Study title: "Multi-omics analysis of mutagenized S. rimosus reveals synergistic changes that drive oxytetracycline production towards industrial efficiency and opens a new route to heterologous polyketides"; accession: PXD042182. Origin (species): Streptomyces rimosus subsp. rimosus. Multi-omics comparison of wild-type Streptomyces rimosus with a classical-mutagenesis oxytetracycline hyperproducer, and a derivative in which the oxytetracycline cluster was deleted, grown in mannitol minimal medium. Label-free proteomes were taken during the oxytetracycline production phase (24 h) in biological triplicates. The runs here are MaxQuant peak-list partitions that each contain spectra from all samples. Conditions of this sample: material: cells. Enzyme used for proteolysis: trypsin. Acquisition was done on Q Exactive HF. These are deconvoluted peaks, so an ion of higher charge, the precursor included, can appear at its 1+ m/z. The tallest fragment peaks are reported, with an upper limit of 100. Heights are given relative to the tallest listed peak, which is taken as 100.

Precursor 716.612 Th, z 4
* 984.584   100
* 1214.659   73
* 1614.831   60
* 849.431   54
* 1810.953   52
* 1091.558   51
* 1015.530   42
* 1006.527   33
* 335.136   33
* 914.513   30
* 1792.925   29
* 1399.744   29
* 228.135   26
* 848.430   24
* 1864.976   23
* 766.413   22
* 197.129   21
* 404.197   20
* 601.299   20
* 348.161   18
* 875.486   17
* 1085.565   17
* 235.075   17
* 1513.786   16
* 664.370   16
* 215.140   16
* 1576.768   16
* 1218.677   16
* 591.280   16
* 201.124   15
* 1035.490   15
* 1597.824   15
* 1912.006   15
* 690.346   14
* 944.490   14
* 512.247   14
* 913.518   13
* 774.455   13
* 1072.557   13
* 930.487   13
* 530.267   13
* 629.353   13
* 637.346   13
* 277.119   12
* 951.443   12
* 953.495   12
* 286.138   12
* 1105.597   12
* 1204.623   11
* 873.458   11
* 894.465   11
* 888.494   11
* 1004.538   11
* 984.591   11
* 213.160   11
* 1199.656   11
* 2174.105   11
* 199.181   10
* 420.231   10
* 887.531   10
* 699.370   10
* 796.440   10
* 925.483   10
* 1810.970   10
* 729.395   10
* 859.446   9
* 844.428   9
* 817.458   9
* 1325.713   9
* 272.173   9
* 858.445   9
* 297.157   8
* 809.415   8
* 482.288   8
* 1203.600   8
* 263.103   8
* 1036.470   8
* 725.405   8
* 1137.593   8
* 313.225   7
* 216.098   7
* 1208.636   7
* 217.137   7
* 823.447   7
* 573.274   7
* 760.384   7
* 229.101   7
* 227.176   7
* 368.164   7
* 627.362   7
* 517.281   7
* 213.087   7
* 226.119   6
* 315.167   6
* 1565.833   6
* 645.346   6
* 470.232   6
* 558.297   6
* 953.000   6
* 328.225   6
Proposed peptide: VGEFSAVFDTPVTNGQPTHLHFHVAR 0.90
Modifications: none | Formula: C130H191N37O37 | Calculated monoisotopic mass: 2862.4202 Da | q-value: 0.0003 | Protein: DNA-binding protein (SRIMR7_41405, A0ABY3ZFN2) | Position in protein: 58-83 | Order taken from the database: V1-E3, F4-A6, F8-D9, P11-V12, G15-Q16, P17-L20, H23-R26
Peak annotations: b3 (286.138); int VTN-H2O (297.157); int VTN (315.167); y4 (482.288); b6-H2O (573.274); b6 (591.280); y5 (629.353); b7 (690.346); y6 (766.413); b10-H2O (1035.490); y10 (1214.659); y12 (1399.744); y13 (1513.786); y14-NH3 (1597.824); y14 (1614.831); y16-H2O (1792.925); y16 (1810.953); y17 (1912.006); y19 (2174.105)